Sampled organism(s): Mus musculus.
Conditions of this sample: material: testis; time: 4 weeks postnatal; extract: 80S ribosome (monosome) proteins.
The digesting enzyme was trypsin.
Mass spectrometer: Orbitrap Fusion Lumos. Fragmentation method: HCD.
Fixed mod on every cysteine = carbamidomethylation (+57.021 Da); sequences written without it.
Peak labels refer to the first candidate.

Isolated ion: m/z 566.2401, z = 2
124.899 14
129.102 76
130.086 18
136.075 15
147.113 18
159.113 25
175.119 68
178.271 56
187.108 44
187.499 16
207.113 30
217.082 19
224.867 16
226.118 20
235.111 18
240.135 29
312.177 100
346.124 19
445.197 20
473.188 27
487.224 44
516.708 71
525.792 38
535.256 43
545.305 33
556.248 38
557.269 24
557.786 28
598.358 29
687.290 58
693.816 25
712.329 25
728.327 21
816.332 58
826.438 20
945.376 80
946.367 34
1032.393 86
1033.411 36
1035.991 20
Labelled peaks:
a(2) 159.11
y(1) 175.12
b(2) 187.11
internal SE 217.08
y(2) 312.18
internal SEE 346.12
b(4) 445.20
y(7)++ 473.19
y(8)++ 516.71
y(4) 556.25
y(5) 687.29
y(6) 816.33
y(7) 945.38
y(8) 1032.39
Rank 1: VSEEMEDHR
Est. probability: 99%
Lower-ranked matches: none
Monoisotopic mass: 1130.4662 Da; Precursor error: -0.5 ppm; Matched intensity: 49%; Cleavages seen: 7 of 8; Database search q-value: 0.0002; From protein: Intraflagellar transport protein 43 homolog (Ift43, Q9DA69); Species: Mus musculus; Observed mass: 1130.466 Da